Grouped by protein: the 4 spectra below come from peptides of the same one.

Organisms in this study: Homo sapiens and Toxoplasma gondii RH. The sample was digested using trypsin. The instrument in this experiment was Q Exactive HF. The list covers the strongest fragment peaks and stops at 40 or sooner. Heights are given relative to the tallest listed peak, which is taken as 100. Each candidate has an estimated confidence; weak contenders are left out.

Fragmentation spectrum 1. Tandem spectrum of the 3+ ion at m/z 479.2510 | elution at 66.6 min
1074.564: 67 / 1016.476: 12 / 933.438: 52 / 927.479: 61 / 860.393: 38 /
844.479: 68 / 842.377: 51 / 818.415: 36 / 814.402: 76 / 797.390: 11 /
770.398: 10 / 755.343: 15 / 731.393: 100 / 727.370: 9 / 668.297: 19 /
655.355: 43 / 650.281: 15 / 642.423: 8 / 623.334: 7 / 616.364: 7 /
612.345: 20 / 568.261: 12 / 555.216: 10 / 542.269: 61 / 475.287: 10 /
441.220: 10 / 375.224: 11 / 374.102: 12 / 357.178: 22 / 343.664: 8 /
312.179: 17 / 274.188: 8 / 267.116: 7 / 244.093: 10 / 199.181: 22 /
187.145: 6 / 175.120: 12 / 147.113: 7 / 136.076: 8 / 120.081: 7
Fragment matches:
ion	m/z
immonium F	120.08
y1	147.11
a2	187.15
y4	475.29
y5	612.35
y6	727.37
y7-NH3	797.39
y7	814.40
y8	927.48
y9	1074.56
Putative peptide: LTM[Oxidation]FLSDHNTIK
Posterior probability: 0.90

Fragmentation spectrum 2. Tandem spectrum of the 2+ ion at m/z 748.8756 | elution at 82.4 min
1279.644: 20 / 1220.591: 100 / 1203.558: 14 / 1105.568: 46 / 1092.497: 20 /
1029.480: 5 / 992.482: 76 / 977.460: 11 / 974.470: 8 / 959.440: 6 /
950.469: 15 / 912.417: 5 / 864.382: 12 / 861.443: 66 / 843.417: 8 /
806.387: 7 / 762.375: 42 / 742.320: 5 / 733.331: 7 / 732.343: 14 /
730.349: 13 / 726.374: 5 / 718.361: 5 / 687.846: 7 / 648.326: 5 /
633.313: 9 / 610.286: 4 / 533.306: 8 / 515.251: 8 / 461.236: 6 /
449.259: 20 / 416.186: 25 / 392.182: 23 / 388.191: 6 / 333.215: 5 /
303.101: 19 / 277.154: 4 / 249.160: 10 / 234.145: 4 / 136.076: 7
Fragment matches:
ion	m/z
immonium Y	136.08
a2	249.16
b2	277.15
b3	392.18
y4	533.31
y5	648.33
y6	762.38
y7	861.44
y8-H2O	974.47
y8	992.48
y9	1105.57
y10-NH3	1203.56
y10	1220.59
Putative peptide: YLDLMVNDETRK
Posterior probability: 0.99

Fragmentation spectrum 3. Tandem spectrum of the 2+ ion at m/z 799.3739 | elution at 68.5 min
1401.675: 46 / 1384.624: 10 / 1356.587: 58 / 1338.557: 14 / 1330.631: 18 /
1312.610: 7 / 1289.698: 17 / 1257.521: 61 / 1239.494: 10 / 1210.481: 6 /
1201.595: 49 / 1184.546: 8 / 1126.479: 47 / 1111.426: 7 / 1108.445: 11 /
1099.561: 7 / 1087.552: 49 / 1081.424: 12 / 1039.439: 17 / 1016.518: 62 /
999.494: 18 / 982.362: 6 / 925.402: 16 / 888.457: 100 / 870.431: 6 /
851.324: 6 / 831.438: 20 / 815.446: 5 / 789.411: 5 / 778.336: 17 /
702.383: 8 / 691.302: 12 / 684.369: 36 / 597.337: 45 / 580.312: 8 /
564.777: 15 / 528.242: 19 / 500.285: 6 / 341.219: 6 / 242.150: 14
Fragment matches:
ion	m/z
b2	242.15
b3	341.22
y4	528.24
y5	691.30
y6	778.34
y7	925.40
y8	1039.44
y9	1126.48
y10-H2O	1239.49
y10	1257.52
y11	1356.59
Putative peptide: IQVMSNFSYHDEK
Posterior probability: 0.99

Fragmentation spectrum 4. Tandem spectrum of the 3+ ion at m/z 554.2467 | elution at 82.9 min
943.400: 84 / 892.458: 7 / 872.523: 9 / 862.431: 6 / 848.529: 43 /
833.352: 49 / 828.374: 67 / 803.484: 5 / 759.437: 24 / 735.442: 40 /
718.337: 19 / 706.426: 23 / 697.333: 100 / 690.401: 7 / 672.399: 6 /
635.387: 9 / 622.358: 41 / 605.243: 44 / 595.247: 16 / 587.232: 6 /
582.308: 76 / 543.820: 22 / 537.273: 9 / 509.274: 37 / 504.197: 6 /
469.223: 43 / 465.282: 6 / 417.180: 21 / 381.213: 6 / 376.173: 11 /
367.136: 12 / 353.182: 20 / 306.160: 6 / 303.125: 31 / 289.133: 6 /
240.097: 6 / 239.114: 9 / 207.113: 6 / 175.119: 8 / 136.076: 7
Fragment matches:
ion	m/z
immonium Y	136.08
y1	175.12
b2	239.11
y2-NH3	289.13
b5^2	303.13
y2	306.16
int HND	367.14
b3	376.17
b7^2	417.18
y3	469.22
int HHND	504.20
y4	582.31
b5-H2O	587.23
b5	605.24
y5	697.33
y6	828.37
b7	833.35
y7	943.40
Putative peptide: THHNDLDMDLYMR
Posterior probability: 0.99

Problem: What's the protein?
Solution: Lysine--tRNA ligase (BN1205_043580, B9Q018, Toxoplasma gondii).

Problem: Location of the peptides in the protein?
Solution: IQVMSNFSYHDEK (213-225), YLDLMVNDETRK (290-301), THHNDLDMDLYMR (344-356), LTMFLSDHNTIK (612-623).

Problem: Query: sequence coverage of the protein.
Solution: Out of 658 residues, 50; that is 8%.